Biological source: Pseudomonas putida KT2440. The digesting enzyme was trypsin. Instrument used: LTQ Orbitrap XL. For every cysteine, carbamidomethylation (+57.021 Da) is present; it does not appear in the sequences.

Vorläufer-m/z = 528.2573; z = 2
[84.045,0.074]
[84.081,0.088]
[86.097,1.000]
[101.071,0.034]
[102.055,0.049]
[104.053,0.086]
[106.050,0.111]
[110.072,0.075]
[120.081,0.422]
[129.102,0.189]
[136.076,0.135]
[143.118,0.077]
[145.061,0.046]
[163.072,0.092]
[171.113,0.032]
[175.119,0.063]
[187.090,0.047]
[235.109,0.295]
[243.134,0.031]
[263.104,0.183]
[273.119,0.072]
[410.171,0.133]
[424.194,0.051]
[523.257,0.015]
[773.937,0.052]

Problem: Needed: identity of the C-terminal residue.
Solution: Serine (S).

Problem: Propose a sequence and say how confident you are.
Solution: DFFILEQGS (confidence 0.99)

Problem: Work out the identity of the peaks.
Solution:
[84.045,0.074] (immonium E-18)
[84.081,0.088] (n/a)
[86.097,1.000] (immonium L/I)
[101.071,0.034] (immonium Q)
[102.055,0.049] (immonium E)
[104.053,0.086] (n/a)
[106.050,0.111] (y1)
[110.072,0.075] (n/a)
[120.081,0.422] (immonium F)
[129.102,0.189] (n/a)
[136.076,0.135] (n/a)
[143.118,0.077] (n/a)
[145.061,0.046] (y2-18)
[163.072,0.092] (y2)
[171.113,0.032] (n/a)
[175.119,0.063] (n/a)
[187.090,0.047] (n/a)
[235.109,0.295] (a2)
[243.134,0.031] (LE internal)
[263.104,0.183] (b2)
[273.119,0.072] (y3-18)
[410.171,0.133] (b3)
[424.194,0.051] (n/a)
[523.257,0.015] (b4)
[773.937,0.052] (n/a)

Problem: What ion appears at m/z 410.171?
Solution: Identity of m/z 410.171: b3 - the first 3 residues (DFF), charge 1+.

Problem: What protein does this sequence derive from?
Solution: Putative 3-methyladenine DNA glycosylase (PP_4812, Q88DL3), residues 214 to 222.

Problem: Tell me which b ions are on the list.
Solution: b2, b3 and b4.

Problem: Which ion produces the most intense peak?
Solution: Assignment for m/z 86.097: immonium L/I, i.e. the immonium ion of leucine or isoleucine.